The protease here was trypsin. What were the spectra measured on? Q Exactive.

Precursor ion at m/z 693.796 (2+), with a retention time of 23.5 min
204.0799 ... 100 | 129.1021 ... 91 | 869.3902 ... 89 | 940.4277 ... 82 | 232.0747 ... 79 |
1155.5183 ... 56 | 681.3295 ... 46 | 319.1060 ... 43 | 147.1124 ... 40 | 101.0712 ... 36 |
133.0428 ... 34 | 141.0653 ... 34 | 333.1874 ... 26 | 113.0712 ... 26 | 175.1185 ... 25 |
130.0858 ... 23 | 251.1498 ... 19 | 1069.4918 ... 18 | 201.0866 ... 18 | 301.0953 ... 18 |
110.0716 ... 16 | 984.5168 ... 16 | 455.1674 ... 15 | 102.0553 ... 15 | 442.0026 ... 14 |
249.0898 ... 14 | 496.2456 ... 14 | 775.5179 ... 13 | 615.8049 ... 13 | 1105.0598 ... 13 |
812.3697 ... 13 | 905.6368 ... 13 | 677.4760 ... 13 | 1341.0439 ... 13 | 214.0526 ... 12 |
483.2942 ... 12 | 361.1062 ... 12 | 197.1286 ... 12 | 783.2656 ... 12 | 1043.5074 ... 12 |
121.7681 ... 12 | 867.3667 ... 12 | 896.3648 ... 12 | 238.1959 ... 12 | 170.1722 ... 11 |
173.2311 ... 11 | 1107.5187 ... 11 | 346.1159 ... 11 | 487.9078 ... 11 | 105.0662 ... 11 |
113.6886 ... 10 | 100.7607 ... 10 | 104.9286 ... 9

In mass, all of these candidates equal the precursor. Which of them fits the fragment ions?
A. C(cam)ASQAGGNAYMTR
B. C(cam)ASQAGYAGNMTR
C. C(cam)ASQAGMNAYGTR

C
How many b and y ions does each candidate match? 7 for A, 7 for B and 10 for C.

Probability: 0.99
Peak annotations: immonium Q (101.0712), a1 (133.0428), y1 (175.1185), a2 (204.0799), b2 (232.0747), b3-H2O (301.0953), b3 (319.1060), y3 (333.1874), y4 (496.2456), y6 (681.3295), y7 (812.3697), y8 (869.3902), y9 (940.4277), y11 (1155.5183)